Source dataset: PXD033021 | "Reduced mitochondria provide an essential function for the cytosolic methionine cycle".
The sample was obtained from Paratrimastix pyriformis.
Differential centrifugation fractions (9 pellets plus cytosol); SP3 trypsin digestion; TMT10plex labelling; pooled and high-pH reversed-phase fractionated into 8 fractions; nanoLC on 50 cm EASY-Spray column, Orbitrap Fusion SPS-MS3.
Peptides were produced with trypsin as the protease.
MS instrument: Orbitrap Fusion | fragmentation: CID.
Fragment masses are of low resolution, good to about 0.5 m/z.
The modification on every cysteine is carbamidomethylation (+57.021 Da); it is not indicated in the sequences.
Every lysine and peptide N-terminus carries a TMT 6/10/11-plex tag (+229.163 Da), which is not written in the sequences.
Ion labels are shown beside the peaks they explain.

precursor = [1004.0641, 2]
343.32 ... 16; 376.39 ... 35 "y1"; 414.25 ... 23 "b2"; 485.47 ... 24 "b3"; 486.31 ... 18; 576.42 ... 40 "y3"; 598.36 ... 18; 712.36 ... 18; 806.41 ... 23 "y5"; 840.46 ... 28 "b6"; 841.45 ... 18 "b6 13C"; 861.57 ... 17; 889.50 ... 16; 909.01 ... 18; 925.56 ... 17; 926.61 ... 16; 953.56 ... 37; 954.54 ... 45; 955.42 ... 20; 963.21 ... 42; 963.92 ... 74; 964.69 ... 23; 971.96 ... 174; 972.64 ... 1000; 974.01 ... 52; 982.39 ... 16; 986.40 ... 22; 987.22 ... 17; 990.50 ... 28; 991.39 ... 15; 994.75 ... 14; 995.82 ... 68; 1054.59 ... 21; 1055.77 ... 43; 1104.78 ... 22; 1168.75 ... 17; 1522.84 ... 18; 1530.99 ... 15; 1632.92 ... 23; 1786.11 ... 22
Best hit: LAALNQLTM[+15.9949]TEAEK
Probability: 0.90
Close rivals: nothing close
Elemental formula: C81[13C]8H153N19[15N]2O28S; Mass error: +0.6 ppm; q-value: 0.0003; Protein: Syntaxin of plants SYP7 (PAPYR_77, A0ABQ8UWP0); Position in protein: 14-27; Taxon: Paratrimastix pyriformis